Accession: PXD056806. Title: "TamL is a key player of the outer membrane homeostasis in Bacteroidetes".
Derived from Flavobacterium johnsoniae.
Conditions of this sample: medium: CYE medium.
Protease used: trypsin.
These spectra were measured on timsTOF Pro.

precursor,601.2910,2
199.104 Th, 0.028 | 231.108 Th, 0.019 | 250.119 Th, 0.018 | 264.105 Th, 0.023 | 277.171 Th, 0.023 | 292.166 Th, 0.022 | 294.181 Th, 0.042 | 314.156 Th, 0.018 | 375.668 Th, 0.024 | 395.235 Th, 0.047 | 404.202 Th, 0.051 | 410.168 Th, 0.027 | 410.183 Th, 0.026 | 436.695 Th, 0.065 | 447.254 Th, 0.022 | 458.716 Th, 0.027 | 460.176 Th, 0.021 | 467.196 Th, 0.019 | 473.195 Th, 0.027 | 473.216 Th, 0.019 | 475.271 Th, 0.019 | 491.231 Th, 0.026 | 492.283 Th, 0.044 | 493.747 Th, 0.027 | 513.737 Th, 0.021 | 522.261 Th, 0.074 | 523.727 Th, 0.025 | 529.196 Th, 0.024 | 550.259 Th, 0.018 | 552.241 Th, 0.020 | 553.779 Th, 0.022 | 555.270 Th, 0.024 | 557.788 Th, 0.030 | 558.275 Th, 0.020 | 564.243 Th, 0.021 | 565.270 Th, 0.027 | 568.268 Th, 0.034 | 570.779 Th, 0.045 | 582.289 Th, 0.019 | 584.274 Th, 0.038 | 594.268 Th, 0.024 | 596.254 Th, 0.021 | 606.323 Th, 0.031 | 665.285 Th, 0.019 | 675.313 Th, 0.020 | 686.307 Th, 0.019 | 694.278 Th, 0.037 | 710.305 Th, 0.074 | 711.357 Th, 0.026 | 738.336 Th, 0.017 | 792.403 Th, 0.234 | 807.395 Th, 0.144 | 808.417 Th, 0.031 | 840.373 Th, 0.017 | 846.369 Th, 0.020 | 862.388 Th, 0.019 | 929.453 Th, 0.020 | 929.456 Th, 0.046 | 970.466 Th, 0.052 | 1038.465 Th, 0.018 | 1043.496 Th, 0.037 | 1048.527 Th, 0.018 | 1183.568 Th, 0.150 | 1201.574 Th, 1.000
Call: SAGGHWNPTFK
Certainty: 0.99
Modifications: none; Error: -0.1 ppm; Bonds covered: 8 of 10; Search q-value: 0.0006; Neutral mass: 1200.567 Da; Specificity: one end was not made by the enzyme
Peaks accounted for:
199.104 Th, 0.028 none | 231.108 Th, 0.019 none | 250.119 Th, 0.018 none | 264.105 Th, 0.023 none | 277.171 Th, 0.023 none | 292.166 Th, 0.022 none | 294.181 Th, 0.042 y2+ | 314.156 Th, 0.018 none | 375.668 Th, 0.024 none | 395.235 Th, 0.047 y3+ | 404.202 Th, 0.051 none | 410.168 Th, 0.027 none | 410.183 Th, 0.026 b5+ | 436.695 Th, 0.065 none | 447.254 Th, 0.022 none | 458.716 Th, 0.027 none | 460.176 Th, 0.021 none | 467.196 Th, 0.019 none | 473.195 Th, 0.027 none | 473.216 Th, 0.019 none | 475.271 Th, 0.019 none | 491.231 Th, 0.026 none | 492.283 Th, 0.044 y4+ | 493.747 Th, 0.027 y8++ | 513.737 Th, 0.021 y9-NH3++ | 522.261 Th, 0.074 y9++ | 523.727 Th, 0.025 none | 529.196 Th, 0.024 none | 550.259 Th, 0.018 none | 552.241 Th, 0.020 none | 553.779 Th, 0.022 none | 555.270 Th, 0.024 none | 557.788 Th, 0.030 none | 558.275 Th, 0.020 none | 564.243 Th, 0.021 none | 565.270 Th, 0.027 none | 568.268 Th, 0.034 none | 570.779 Th, 0.045 none | 582.289 Th, 0.019 none | 584.274 Th, 0.038 none | 594.268 Th, 0.024 none | 596.254 Th, 0.021 b6+ | 606.323 Th, 0.031 y5+ | 665.285 Th, 0.019 none | 675.313 Th, 0.020 none | 686.307 Th, 0.019 none | 694.278 Th, 0.037 none | 710.305 Th, 0.074 b7+ | 711.357 Th, 0.026 none | 738.336 Th, 0.017 none | 792.403 Th, 0.234 y6+ | 807.395 Th, 0.144 none | 808.417 Th, 0.031 none | 840.373 Th, 0.017 none | 846.369 Th, 0.020 none | 862.388 Th, 0.019 none | 929.453 Th, 0.020 none | 929.456 Th, 0.046 y7+ | 970.466 Th, 0.052 none | 1038.465 Th, 0.018 none | 1043.496 Th, 0.037 y9+ | 1048.527 Th, 0.018 none | 1183.568 Th, 0.150 none | 1201.574 Th, 1.000 p+